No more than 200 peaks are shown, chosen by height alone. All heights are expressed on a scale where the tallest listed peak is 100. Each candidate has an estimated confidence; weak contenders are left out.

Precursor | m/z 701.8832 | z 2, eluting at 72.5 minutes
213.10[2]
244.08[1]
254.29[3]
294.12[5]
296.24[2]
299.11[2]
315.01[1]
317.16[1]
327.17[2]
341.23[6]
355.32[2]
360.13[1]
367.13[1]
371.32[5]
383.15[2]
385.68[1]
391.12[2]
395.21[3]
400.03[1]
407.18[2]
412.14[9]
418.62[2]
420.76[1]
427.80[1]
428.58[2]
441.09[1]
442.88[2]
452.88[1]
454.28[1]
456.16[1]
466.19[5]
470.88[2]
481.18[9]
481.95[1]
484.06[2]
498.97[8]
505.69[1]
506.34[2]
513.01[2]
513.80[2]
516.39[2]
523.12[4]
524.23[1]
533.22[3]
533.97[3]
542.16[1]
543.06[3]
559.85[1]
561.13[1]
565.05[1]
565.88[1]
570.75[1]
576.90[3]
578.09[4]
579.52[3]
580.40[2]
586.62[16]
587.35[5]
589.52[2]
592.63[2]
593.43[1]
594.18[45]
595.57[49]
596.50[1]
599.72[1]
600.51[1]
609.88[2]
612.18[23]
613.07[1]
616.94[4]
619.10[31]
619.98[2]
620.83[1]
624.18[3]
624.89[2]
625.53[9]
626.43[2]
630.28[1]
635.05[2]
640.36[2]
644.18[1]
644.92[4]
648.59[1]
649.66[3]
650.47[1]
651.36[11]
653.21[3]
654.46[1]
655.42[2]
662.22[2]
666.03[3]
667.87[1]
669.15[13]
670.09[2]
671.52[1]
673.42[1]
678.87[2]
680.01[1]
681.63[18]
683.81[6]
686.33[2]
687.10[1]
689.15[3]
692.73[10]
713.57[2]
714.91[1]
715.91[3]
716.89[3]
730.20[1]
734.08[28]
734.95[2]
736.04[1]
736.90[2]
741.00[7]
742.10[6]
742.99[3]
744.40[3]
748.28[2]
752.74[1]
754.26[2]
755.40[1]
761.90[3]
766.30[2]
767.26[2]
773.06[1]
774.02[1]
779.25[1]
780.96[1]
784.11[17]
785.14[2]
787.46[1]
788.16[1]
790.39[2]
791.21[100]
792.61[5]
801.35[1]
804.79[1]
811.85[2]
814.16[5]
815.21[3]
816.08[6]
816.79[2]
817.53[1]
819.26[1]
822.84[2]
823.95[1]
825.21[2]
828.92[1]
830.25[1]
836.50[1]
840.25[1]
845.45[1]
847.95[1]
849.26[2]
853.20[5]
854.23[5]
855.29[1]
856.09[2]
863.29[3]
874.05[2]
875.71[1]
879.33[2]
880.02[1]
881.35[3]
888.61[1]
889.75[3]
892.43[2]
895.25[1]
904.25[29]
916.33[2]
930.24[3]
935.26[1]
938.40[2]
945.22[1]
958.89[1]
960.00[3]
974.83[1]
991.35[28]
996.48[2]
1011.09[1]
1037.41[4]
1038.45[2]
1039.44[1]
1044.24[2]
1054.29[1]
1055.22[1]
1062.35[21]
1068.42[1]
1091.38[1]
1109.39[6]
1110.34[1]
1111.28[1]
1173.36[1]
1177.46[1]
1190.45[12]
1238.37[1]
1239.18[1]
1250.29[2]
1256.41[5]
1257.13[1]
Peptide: IVQASIGDPDLFK, probability 99%
PTMs: none | Elemental formula: C64H103N15O20 | Calculated monoisotopic mass: 1401.7504 Da | Mass error: +1.0 ppm | Bonds covered: 11 of 12 | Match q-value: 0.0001 | Neutral mass: 1401.752 Da | Order taken from the database: I1-V2
Annotated peaks:
- y(2)+, 294.12
- b(3)+, 341.23
- y(3)+, 407.18
- b(4)+, 412.14
- b(5)-H2O+, 481.18
- b(5)+, 498.97
- y(11)-H2O++, 586.62
- b(6)-H2O+, 594.18
- y(11)++, 595.57
- b(6)+, 612.18
- b(6)+ iso1, 613.07
- y(5)+, 619.10
- y(5)+ iso1, 619.98
- b(7)-H2O+, 651.36
- b(7)+, 669.15
- b(7)+ iso1, 670.09
- parent-H2O++, 692.73
- y(6)+, 734.08
- y(6)+ iso1, 734.95
- b(8)-H2O+, 766.30
- b(8)-NH3+, 767.26
- b(8)+, 784.11
- b(8)+ iso1, 785.14
- y(7)+, 791.21
- b(9)-H2O+, 863.29
- b(9)+, 881.35
- y(8)+, 904.25
- y(9)+, 991.35
- y(10)+, 1062.35
- b(11)+, 1109.39
- b(11)+ iso1, 1110.34
- y(11)+, 1190.45
- b(12)+, 1256.41

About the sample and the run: Proteins were digested with trypsin. How were the spectra acquired? On Orbitrap Fusion Lumos, using CID. Fragment m/z values are accurate only to about 0.5.